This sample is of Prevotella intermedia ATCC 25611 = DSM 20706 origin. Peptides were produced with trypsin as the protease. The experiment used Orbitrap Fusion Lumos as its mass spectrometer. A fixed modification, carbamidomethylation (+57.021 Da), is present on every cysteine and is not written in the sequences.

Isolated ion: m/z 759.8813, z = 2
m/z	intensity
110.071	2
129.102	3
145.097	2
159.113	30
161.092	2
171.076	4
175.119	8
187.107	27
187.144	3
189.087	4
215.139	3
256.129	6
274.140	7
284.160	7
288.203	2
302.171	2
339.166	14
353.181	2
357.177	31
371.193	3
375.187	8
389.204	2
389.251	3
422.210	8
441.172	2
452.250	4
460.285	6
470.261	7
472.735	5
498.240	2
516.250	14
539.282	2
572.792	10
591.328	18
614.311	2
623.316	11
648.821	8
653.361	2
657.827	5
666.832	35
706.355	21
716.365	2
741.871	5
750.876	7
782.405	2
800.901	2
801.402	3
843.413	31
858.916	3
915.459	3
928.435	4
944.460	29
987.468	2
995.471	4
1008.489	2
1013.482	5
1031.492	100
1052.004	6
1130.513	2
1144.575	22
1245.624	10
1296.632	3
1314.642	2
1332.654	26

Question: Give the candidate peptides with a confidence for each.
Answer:
1) SVSTISTHDMATLR | 0.99

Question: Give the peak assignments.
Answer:
110.07: imm(H)
159.11: a2
161.09: internal ST-28
171.08: internal ST-18
175.12: y1
187.11: b2
187.14: internal TI-28
189.09: internal ST
215.14: internal TI
256.13: b3-18
274.14: b3
284.16: internal STI-18
288.20: y2
302.17: internal STI
357.18: b4-18
375.19: b4
389.20: internal STIS
389.25: y3
422.21: y7^2+
441.17: internal STHD
460.29: y4
470.26: b5-18
472.74: y8^2+
516.25: y9^2+
572.79: y10^2+
591.33: y5
614.31: y11-18^2+
623.32: y11^2+
657.83: y12-18^2+
666.83: y12^2+
706.36: y6
716.37: y13^2+
750.88: prec-18^2+
843.41: y7
928.44: b9
944.46: y8
1013.48: y9-18
1031.49: y9
1130.51: b11
1144.58: y10
1245.62: y11
1314.64: y12-18
1332.65: y12

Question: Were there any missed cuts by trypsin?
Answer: There are none.